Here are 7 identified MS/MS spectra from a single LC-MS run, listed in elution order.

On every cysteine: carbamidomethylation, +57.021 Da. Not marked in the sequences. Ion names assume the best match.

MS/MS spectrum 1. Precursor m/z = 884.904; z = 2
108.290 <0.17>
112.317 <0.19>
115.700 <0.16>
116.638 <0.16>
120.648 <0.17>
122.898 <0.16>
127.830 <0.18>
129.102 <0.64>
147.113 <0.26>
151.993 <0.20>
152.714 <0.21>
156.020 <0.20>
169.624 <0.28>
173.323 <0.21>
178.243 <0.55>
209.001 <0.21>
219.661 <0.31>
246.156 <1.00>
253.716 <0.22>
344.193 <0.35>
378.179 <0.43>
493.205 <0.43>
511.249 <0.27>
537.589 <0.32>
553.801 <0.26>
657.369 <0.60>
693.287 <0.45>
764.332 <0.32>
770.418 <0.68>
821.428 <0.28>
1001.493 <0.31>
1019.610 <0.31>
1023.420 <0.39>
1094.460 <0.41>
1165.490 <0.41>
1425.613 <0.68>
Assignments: y1-H2O = 129.102, y1 = 147.113, b3 = 344.193, y3 = 378.179, y4 = 493.205, y6 = 693.287, y9 = 1023.420, y10 = 1094.460, y11 = 1165.490, y13 = 1425.613
Proposed sequence: KNTPYAAQMAAEDCAK (secure, 99%)
Modifications: only the fixed ones
Bond coverage: 8 of 15

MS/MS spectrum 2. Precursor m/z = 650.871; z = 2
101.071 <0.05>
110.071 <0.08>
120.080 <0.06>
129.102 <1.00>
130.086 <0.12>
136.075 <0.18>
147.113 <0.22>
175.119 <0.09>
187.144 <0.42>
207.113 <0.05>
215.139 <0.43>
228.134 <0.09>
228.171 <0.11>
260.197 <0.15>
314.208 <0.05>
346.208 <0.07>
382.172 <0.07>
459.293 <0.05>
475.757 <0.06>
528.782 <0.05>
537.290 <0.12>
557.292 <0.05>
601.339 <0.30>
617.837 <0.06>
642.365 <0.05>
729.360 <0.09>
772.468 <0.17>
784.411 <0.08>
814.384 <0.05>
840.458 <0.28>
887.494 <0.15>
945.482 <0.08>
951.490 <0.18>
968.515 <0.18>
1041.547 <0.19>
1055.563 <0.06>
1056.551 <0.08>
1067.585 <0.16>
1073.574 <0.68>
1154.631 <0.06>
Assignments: y1-H2O = 129.102, y1-NH3 = 130.086, y1 = 147.113, b2 = 228.171, y2 = 260.197, y8-NH3++ = 528.782, y8++ = 537.290, y9++ = 601.339, precursor-NH3++ = 642.365, y6 = 772.468, y7 = 887.494, b8 = 1041.547, y8-H2O = 1055.563, y8-NH3 = 1056.551, y8 = 1073.574, b9 = 1154.631
Proposed sequence: VKWDNRLELK (secure, 99%)
Modifications: none
Bond coverage: 6 of 9

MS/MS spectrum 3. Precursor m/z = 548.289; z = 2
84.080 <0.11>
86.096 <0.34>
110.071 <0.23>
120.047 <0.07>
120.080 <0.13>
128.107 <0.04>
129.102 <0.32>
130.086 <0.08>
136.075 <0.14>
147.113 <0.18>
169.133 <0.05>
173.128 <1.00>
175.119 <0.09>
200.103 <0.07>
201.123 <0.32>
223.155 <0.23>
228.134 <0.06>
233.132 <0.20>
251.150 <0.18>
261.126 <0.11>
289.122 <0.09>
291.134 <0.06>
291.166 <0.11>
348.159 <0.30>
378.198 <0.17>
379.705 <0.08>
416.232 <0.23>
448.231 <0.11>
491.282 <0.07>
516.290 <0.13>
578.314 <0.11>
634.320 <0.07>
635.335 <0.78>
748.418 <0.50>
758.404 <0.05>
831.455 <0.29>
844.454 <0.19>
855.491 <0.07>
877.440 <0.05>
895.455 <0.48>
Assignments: immonium K-NH3 = 84.080, immonium L/I = 86.096, y1-H2O = 129.102, y1-NH3 = 130.086, y1 = 147.113, a2 = 173.128, b2 = 201.123, int IM(ox)-CO = 233.132, int IM(ox) = 261.126, y3 = 291.166, b3 = 348.159, y4 = 378.198, y9-CH4SO++ = 416.232, y9++ = 448.231, y5 = 491.282, precursor-CH4SO++ = 516.290, y6 = 578.314, y7 = 635.335, y8 = 748.418, y9-CH4SO = 831.455, y9-H2O = 877.440, y9 = 895.455
Proposed sequence: SIM(ox)LGSLSGSK (secure, 99%)
Modifications: oxidation on M3
Bond coverage: 8 of 10

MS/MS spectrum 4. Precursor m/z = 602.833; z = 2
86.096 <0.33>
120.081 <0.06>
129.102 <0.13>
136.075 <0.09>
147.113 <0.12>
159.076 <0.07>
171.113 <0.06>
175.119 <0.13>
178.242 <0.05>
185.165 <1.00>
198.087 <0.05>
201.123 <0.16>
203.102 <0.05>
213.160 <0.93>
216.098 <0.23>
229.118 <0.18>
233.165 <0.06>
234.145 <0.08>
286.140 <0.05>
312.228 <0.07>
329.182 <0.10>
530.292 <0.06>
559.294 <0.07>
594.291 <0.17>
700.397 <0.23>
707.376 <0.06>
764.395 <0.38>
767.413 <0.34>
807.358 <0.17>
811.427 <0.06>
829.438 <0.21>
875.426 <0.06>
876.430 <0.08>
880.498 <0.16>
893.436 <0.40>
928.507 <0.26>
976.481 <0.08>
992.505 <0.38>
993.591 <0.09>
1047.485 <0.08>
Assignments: immonium L/I = 86.096, y1-H2O = 129.102, y1 = 147.113, int GI = 171.113, a2 = 185.165, int VE-CO = 201.123, b2 = 213.160, int VE = 229.118, y2 = 234.145, int VEG = 286.140, b3 = 312.228, y5-CH4SO = 530.292, y5 = 594.291, y7-CH4SO = 700.397, y6 = 707.376, y7 = 764.395, y8-CH4SO = 829.438, y8-H2O = 875.426, y8 = 893.436, y9-CH4SO = 928.507, y9 = 992.505
Proposed sequence: VLVEGINM(ox)VSK (secure, 99%)
Modifications: oxidation on M8
Bond coverage: 7 of 10

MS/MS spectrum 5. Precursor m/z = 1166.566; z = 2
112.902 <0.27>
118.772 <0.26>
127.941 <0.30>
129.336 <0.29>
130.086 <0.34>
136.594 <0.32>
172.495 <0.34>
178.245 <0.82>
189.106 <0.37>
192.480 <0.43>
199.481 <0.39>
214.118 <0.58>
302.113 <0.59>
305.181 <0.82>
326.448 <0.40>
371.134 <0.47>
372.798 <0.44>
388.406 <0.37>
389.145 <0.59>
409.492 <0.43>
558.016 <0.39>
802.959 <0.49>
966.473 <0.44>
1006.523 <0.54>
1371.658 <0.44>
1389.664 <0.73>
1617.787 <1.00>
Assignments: y1-NH3 = 130.086, b2 = 302.113, y3 = 305.181, b3-H2O = 371.134, b3 = 389.145, y13-H2O = 1371.658, y13 = 1389.664, y15 = 1617.787
Proposed sequence: WDSINVVESNFDSLHNAVTGK (probable, 90%)
Modifications: none
Bond coverage: 5 of 20

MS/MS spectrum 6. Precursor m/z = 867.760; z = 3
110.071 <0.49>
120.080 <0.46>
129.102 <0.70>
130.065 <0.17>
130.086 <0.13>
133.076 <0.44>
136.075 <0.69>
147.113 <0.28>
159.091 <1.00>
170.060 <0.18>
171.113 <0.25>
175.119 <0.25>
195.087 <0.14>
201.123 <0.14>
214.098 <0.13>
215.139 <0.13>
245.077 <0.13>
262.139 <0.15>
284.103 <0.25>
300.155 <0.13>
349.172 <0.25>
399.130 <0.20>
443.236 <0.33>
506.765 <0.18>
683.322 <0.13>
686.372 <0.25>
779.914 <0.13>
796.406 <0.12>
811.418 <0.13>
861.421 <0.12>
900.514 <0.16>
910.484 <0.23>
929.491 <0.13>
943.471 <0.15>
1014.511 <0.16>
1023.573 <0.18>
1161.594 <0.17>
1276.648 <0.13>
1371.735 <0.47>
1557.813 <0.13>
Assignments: y1-H2O = 129.102, y1-NH3 = 130.086, y1 = 147.113, immonium W = 159.091, y2 = 262.139, b2-NH3 = 284.103, int GIE = 300.155, y3 = 349.172, b3-NH3 = 399.130, y12++ = 686.372, y10 = 1161.594, y12 = 1371.735, y13 = 1557.813
Proposed sequence: WNDETVGIEWPIDEKDIVISDK (probable, 90%)
Modifications: none
Bond coverage: 6 of 21

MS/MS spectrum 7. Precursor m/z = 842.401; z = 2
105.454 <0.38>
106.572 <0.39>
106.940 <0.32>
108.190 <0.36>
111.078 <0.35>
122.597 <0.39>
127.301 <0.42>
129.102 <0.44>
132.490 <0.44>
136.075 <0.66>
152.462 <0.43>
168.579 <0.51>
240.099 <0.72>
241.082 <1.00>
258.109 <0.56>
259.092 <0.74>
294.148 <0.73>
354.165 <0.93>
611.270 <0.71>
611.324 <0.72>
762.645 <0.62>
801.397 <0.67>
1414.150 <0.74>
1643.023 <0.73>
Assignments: y1-H2O = 129.102, immonium Y = 136.075, y2 = 294.148, b3 = 354.165, b5 = 611.270, y5 = 611.324
Proposed sequence: (pyro)-QLEEQADIYGFIM(ox)K (probable, 90%)
Modifications: cyclisation to pyroglutamate on the N-terminus and oxidation on M13
Bond coverage: 4 of 13

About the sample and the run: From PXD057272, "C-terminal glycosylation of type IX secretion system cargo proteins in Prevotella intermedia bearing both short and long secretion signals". Species of origin: Prevotella intermedia ATCC 25611 = DSM 20706. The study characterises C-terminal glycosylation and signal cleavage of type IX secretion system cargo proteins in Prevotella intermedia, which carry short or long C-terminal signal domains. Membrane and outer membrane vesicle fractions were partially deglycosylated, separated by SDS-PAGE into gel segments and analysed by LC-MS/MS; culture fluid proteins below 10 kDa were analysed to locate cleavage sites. Sample conditions: strain: ATCC 25611; medium: brain-heart infusion and tryptic soy broth with hemin, vitamin K and cysteine; time: 24 h growth. Proteins were proteolysed with trypsin. Run on Orbitrap Fusion Lumos.